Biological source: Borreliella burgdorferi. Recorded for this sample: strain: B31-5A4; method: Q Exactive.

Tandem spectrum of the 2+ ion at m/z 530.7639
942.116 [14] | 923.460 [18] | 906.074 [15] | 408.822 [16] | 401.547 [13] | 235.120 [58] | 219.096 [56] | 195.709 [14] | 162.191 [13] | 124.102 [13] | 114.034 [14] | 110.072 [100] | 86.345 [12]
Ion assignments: no ion series assigned
Top hit: unknown
Measured neutral mass: 1059.513 Da